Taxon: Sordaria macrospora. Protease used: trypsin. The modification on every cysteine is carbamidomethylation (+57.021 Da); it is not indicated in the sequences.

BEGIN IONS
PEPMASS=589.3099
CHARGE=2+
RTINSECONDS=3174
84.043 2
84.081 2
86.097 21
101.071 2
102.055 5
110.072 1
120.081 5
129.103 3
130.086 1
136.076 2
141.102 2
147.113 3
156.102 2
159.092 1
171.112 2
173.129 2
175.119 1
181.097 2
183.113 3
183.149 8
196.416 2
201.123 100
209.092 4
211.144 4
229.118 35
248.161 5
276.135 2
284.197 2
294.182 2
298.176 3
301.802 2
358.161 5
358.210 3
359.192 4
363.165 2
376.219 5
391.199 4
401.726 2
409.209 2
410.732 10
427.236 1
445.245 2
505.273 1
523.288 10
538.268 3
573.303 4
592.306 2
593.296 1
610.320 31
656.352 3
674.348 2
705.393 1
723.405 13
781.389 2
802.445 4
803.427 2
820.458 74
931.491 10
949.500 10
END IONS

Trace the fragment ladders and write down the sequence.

The precursor m/z of 589.3099 at charge 2+ translates to a neutral mass of 1176.605 Da.

Reading the y ions from the C-terminus, with water plus a proton (19.018) as the start:
y1 147.113: +128.095 = K
y2 248.161: +101.048 = T
y3 376.219: +128.058 = Q
y4 523.288: +147.069 = F
y5 610.320: +87.032 = S
y6 723.405: +113.085 = L/I
y7 820.458: +97.053 = P
y8 949.500: +129.042 = E
From the last y ion to the intact peptide (MH+): 228.11 = possibly D + L/I, or E + V, or M + P (order not shown)

From the N-terminus, the b series, with one proton (1.007) as its origin:
b2 229.118: +228.111 = possibly D + L/I, or E + V, or M + P (order not shown)
b3 358.161: +129.043 = E

Reading, N- to C-terminus: [228.111 Da]EPLSFQTK (unresolved stretches are given as masses). Each L may be isoleucine.

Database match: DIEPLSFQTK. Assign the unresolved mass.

228.111 Da is DI, whose residues add up to 228.111.
Total: 1176.603 Da calculated, 1176.605 Da from the precursor.

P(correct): 99%
Ions assigned: 201.123 a(2) | 820.458 y(7) | 229.118 b(2) | 610.320 y(5) | 86.097 immonium L/I | 723.405 y(6) | 410.732 y(7)^2 | 523.288 y(4) | 949.500 y(8) | 931.491 y(8)-H2O | 183.149 int. PL-CO | 376.219 y(3) | 248.161 y(2) | 120.081 immonium F | 358.161 b(3) | 102.055 immonium E | 211.144 int. PL | 573.303 int. PLSFQ | 802.445 y(7)-H2O | 359.192 y(3)-NH3 | 358.210 y(3)-H2O | 129.103 y(1)-H2O | 298.176 int. PLS | 147.113 y(1) | 592.306 y(5)-H2O | 84.043 immonium E-H2O | 84.081 immonium K-NH3 | 401.726 y(7)-H2O^2 | 101.071 immonium Q | 276.135 int. FQ | 363.165 int. SFQ | 674.348 int. PLSFQT | 803.427 y(7)-NH3 | 445.245 int. PLSF | 130.086 y(1)-NH3 | 505.273 y(4)-H2O | 705.393 y(6)-H2O | 593.296 y(5)-NH3